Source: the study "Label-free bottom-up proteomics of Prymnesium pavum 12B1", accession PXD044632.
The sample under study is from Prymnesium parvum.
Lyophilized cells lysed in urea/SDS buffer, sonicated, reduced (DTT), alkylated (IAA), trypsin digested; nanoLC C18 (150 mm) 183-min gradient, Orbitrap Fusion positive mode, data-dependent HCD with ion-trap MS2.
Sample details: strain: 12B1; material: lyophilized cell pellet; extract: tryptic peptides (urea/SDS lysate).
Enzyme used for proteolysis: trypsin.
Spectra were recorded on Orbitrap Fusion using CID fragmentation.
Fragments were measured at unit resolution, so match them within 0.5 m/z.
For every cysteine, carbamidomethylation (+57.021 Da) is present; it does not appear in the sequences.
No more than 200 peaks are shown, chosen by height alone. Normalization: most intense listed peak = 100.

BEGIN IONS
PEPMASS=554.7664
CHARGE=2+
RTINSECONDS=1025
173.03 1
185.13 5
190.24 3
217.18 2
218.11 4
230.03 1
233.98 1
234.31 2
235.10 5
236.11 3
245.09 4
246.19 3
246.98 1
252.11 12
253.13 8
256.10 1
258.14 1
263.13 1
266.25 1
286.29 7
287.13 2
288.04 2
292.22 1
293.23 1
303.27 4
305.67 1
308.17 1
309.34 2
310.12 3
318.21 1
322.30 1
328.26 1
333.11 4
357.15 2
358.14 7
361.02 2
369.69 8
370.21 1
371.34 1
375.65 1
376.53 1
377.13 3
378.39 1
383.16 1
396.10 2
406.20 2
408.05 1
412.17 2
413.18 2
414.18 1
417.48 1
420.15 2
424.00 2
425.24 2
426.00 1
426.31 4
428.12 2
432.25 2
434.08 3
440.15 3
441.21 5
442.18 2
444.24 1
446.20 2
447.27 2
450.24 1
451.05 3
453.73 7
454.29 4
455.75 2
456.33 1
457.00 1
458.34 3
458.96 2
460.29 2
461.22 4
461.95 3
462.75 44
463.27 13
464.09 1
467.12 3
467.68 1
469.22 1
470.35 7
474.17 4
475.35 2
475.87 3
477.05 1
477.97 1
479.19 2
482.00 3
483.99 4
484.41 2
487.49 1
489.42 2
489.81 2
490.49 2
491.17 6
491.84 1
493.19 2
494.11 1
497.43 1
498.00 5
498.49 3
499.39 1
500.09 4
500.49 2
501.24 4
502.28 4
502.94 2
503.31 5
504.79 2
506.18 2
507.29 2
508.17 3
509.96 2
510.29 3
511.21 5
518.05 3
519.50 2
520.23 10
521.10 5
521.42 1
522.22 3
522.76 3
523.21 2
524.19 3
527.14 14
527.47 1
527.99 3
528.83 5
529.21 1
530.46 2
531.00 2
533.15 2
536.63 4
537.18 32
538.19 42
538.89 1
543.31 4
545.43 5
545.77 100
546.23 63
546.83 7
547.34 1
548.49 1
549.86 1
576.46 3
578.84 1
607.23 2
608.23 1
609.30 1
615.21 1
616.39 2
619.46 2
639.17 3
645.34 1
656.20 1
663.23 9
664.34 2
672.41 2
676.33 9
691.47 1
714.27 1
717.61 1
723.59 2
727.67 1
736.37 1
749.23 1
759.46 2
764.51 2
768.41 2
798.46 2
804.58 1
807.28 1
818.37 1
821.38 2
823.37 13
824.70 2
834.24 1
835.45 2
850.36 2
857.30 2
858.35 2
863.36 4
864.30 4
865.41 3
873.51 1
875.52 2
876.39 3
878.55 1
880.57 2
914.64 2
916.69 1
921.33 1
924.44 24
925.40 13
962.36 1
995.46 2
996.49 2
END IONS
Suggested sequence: IATCSNEVSK
ID confidence: secure
Not ruled out: none close
Molecular formula: C44H77N13O18S
Calculated mass: 1107.5230 Da
Mass error: -4.3 ppm
Share of listed intensity explained: 28%
Backbone bonds with an ion: 6 of 9
Source protein: Glutathione transferase (AB1Y20_018686, A0AB34JPG6)
Taxon: Prymnesium parvum
Neutral mass: 1107.518 Da
Residues whose order the peaks leave open: S5-E7, S9-K10
Fragment annotation: 234.31 [y_2] | 333.11 [y_3] | 663.23 [y_6] | 823.37 [y_7] | 924.44 [y_8] | 462.75 [y_8++] | 995.46 [y_9] | 185.13 [b_2] | 286.29 [b_3] | 875.52 [b_8] | 545.77 [parent-H2O++] | 664.34 [y_6 13C] | 925.40 [y_8 13C] | 996.49 [y_9 13C]